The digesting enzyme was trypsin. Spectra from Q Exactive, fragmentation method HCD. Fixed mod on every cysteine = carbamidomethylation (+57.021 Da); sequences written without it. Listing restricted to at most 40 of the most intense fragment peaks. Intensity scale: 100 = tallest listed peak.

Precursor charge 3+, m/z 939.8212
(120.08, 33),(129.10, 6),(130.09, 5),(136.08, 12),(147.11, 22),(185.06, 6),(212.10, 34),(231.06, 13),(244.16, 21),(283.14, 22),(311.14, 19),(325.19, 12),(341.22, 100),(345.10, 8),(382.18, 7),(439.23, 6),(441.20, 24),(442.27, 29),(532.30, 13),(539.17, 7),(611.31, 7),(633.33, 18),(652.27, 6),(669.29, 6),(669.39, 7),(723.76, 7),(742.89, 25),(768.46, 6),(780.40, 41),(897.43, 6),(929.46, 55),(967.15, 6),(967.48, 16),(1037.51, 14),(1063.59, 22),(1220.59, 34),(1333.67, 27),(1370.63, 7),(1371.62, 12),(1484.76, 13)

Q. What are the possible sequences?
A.
- SRLFEFPLDDLPSEFQQVNITPPK - confident

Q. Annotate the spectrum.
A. 120.08 is imm(F); 129.10 is y1-H2O; 130.09 is y1-NH3; 147.11 is y1; 231.06 is internal DD; 244.16 is y2; 341.22 is y3; 439.23 is b7++; 441.20 is internal PLDD; 442.27 is y4; 633.33 is b5; 669.39 is y6; 742.89 is y13++; 768.46 is y7; 780.40 is b6; 897.43 is b15++; 1220.59 is b10; 1333.67 is b11; 1484.76 is y13

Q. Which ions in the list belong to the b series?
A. b5, b6, b7, b10, b11 and b15.